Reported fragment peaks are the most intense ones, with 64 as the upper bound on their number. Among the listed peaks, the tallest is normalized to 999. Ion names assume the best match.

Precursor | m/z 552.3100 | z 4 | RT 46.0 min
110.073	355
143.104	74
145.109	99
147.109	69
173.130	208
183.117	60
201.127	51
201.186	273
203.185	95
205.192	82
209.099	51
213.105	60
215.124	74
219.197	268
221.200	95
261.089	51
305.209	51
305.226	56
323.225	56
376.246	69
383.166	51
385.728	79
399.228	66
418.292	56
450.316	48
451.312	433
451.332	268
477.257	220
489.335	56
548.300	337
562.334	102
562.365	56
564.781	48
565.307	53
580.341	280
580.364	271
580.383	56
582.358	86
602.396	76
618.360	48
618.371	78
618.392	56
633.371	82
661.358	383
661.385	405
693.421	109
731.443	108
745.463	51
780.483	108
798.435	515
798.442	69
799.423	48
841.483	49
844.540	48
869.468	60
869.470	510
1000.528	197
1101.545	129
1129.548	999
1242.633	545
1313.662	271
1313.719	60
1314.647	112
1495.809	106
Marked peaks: y1 +K[iTRAQ8plex] = 451.31; y2 +E = 580.36; y4 +SL = 780.48; b2 +[iTRAQ8plex]-GD = 477.26; b3 +A = 548.30; b4 +L = 661.39; b5 +H = 798.44; b6 +A = 869.47; b7 +M = 1000.53; b8 +E = 1129.55; b9 +L = 1242.63; b10 +A = 1313.66; b12-H2O = 1495.81; b14-H2O++ = 869.47; a6 = 841.48; ME internal = 261.09; imm. H = 110.07; whole tag = 305.21
Proposed peptide: [iTRAQ8plex]-GDALHAMELALSLEK[iTRAQ8plex] (0.99)
Molecular formula: C83[13C]14H164N24[15N]2O29S
Calculated monoisotopic mass: 2205.2289 Da
Mass error: -8.1 ppm
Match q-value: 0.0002
Residues the ladder does not order: G1-D2, S12-L13

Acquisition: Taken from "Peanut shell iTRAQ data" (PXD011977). The sample was taken from Arachis hypogaea. Sample conditions: run type: fraction series; material: shell; extract: high-pH reversed-phase peptide fraction; itraq channels: mixed treatment conditions. Digestion protease: trypsin. For these measurements the instrument was TripleTOF 5600.